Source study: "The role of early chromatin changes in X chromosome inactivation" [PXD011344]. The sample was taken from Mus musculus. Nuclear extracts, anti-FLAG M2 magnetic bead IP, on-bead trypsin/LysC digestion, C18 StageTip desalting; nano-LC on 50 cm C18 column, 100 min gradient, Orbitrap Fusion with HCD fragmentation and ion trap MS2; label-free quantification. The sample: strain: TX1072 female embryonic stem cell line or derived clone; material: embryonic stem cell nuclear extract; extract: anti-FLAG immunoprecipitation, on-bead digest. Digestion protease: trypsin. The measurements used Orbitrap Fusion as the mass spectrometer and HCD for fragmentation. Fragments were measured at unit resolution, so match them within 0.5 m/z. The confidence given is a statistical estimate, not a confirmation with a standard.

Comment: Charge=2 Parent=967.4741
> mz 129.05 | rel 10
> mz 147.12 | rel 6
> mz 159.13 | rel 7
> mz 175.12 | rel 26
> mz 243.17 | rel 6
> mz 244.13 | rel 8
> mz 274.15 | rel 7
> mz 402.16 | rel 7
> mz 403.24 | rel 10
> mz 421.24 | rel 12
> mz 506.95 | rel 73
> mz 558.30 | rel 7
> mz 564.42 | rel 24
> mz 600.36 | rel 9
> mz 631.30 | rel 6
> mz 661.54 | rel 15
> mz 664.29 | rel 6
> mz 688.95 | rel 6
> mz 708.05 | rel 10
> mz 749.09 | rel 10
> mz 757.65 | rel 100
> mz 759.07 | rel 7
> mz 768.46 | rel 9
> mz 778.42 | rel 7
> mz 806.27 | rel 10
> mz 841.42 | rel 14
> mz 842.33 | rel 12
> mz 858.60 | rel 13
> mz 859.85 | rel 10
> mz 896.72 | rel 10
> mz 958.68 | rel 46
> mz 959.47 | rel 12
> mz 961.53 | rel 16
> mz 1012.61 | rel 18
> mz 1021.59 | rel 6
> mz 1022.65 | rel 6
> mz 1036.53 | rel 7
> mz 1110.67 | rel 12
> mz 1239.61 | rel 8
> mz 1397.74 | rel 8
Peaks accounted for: y(1) +R at 175.12; y(2) +V at 274.15; y(3) +Q at 402.16; y(4) +R at 558.30; y(8) at 1012.61; y(8)²⁺ at 506.95; y(9)²⁺ +D at 564.42; y(11)²⁺ +AE at 664.29; y(12)²⁺ +S at 708.05; y(13)²⁺ +V at 757.65; y(15)²⁺ +SD at 858.60; b(4) at 421.24; b(10) at 1021.59; y(6)-NH3 at 768.46; y(9)-NH3 at 1110.67; y(10)-NH3 at 1239.61; y(12)-NH3 at 1397.74; b(4)-H2O at 403.24; precursor-H2O²⁺ at 958.68
Peptide matches:
* SMSDVSAEDVQNLRQVR (prob. 0.99)
Modifications: none | Calculated monoisotopic mass: 1932.9323 Da | Precursor error: +0.7 ppm | Bond coverage: 11 of 16 | From protein: LIM domain only 7 (Lmo7, A0AAQ4VMW3) | Organism: Mus musculus | Residues whose order the peaks leave open: S1-M2, S3-D4, A7-E8, Q11-L13